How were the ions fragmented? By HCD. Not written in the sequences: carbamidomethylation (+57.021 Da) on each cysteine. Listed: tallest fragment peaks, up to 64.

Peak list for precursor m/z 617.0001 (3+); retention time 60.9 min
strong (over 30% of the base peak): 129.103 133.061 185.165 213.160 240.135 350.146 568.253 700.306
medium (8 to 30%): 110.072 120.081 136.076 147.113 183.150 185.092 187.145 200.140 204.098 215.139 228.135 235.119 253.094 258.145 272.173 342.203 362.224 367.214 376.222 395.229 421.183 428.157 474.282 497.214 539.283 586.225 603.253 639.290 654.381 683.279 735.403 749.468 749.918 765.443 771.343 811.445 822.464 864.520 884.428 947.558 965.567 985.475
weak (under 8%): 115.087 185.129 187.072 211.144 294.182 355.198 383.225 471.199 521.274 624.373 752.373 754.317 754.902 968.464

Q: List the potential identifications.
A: LVEKPSPLTLAPHDFAN, probability 0.99

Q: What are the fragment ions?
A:
110.072 → imm(H)
120.081 → imm(F)
133.061 → y1
183.150 → int PL-CO
185.092 → int PS
185.129 → int LA
185.165 → a2
187.072 → y2-NH3
187.145 → int LT-CO
204.098 → y2
211.144 → int PL
213.160 → b2
215.139 → int LT
235.119 → int PH
240.135 → int EK-H2O
253.094 → int HD
258.145 → int EK
342.203 → b3
350.146 → int PHD
355.198 → int EKP
367.214 → b7-H2O++
376.222 → b7++
395.229 → int PSPL
421.183 → int APHD
471.199 → int HDFA
474.282 → b9-H2O++
497.214 → int PHDF
568.253 → int PHDFA
586.225 → y5-NH3
603.253 → y5
654.381 → b6
683.279 → y6-NH3
700.306 → y6
749.918 → b14++
754.317 → y7-NH3
771.343 → y7
864.520 → b8
884.428 → y8
947.558 → b9-H2O
965.567 → b9
985.475 → y9

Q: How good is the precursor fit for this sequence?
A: The theoretical value, m/z 617.0000, yields a relative error of +0.2 ppm.

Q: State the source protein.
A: Coatomer subunit beta (COPB1, P53618), residues 768 to 784.

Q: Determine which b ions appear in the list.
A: b2, b3, b6, b7, b8, b9 and b14.